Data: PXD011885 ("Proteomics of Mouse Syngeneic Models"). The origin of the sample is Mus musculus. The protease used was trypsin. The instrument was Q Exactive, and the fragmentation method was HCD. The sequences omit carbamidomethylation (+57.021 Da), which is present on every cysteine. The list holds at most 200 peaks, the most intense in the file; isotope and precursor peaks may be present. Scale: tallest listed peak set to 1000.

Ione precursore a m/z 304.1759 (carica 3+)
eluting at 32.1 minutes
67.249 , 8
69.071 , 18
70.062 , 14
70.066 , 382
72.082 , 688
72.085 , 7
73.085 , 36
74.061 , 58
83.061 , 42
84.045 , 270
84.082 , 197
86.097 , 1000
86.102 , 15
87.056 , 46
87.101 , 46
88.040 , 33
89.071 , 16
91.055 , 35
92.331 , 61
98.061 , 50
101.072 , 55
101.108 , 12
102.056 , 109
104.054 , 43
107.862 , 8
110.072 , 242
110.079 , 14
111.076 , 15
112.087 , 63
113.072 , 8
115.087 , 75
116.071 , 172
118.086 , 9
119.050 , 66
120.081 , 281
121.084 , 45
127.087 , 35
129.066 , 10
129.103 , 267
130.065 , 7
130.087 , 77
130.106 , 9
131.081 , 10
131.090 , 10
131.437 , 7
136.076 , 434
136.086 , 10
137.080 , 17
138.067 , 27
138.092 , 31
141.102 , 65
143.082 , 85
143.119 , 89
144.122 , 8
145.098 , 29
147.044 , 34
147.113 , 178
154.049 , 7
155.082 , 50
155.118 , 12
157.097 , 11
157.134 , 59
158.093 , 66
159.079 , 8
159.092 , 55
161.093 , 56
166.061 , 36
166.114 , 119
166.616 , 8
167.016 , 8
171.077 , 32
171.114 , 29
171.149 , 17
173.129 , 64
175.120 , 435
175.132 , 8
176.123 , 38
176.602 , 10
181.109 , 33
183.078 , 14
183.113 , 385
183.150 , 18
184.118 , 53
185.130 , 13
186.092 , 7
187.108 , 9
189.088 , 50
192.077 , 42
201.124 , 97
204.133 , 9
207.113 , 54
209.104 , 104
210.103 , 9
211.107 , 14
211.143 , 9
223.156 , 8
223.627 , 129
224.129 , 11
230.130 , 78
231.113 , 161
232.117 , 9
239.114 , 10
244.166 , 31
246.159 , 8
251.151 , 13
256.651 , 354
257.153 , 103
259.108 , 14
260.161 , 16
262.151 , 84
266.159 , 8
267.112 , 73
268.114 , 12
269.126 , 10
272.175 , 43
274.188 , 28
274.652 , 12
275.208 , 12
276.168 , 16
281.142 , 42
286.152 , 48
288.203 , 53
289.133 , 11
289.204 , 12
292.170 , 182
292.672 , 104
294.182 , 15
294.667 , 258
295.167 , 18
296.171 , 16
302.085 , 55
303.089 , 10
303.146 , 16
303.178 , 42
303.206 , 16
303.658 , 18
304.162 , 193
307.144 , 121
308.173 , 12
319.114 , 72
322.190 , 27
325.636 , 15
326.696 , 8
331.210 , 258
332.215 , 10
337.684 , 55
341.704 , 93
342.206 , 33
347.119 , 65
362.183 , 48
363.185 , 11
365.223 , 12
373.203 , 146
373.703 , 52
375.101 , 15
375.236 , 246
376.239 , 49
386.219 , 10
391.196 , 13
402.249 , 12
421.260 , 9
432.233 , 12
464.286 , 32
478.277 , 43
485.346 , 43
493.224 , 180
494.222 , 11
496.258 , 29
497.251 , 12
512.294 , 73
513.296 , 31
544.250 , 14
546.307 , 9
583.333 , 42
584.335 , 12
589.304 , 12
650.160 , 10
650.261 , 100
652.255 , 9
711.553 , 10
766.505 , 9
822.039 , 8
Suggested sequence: EVVAHLSR, probability 99%
Modifications: none; Formula: C39H67N13O12; Monoisotopic mass: 909.5032 Da; Mass error: +2.9 ppm; Protein's organism: Mus musculus
What each peak is: 86.097 is imm(L/I), 72.082 is imm(V), 175.120 is y1, 256.651 is y4++, 84.045 is imm(E-H2O), 375.236 is y3, 110.072 is imm(H), 292.170 is y5++, 102.056 is a1, 292.672 is y5++ iso1, 257.153 is y4++ iso1, 201.124 is a2, 341.704 is y6++, 262.151 is y2, 512.294 is y4, 158.093 is y1-NH3, 112.087 is imm(R-NH3), 376.239 is y3 iso1, 87.101 is imm(L/I) iso1, 583.333 is y5, 176.123 is y1 iso1, 73.085 is imm(V) iso1, 342.206 is y6++ iso1, 513.296 is y4 iso1, 322.190 is internal-AHL, 111.076 is imm(H) iso1, 211.107 is b2-H2O, 584.335 is y5 iso1, 308.173 is internal-VAH